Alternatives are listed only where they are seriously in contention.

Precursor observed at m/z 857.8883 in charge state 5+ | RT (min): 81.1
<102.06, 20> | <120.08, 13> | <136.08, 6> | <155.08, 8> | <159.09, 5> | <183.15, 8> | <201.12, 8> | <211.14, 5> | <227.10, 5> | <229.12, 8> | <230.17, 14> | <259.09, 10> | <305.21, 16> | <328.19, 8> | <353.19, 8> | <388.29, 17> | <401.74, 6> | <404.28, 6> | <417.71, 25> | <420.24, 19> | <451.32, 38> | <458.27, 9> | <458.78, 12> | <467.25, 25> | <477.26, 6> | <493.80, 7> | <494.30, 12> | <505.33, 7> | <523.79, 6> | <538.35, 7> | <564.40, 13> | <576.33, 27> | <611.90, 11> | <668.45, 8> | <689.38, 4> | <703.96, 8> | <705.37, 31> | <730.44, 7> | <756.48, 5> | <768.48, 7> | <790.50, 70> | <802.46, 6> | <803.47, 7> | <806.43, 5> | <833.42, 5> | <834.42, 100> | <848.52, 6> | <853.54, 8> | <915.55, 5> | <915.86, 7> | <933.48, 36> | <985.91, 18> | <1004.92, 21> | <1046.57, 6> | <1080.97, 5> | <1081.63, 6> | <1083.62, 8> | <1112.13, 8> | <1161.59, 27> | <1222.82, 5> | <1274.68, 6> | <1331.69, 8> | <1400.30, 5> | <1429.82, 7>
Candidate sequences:
  (tmtpro)-NGVEEVLDLGPLSDFEK(tmtpro)EGLEALK(tmtpro)PELK(tmtpro), probability 99%
Mods: a TMTpro tag on the N-terminus, a TMTpro tag on K17, a TMTpro tag on K24 and a TMTpro tag on K28
Molecular formula: C169[13C]28H322N36[15N]8O59
Theoretical neutral mass: 4284.4251 Da
Bond coverage: 13 of 27
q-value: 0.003
Interpreted peaks:
y1	451.32
y2	564.40
y4	790.50
y5++	611.90
y6++	668.45
y7++	703.96
y8++	768.48
y10++	853.54
y12+++	756.48
y14+++	848.52
y16+++	915.86
y18+++	985.91
y19+++	1004.92
internal VLD	328.19
immonium E	102.06
immonium F	120.08
tag ion	305.21

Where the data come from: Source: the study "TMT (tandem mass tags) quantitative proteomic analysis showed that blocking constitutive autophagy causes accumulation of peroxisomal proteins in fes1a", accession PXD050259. The sample material stems from Arabidopsis thaliana. Nine-day-old seedlings were lysed in SDT buffer, digested with trypsin by FASP, and 100 µg peptides per sample were TMT-labelled. The pooled peptides were fractionated and analysed by LC-MS/MS on a Q Exactive HF. Conditions of this sample: material: seedlings; medium: MS solid medium. Digestion protease: trypsin. Setup: Q Exactive HF, HCD.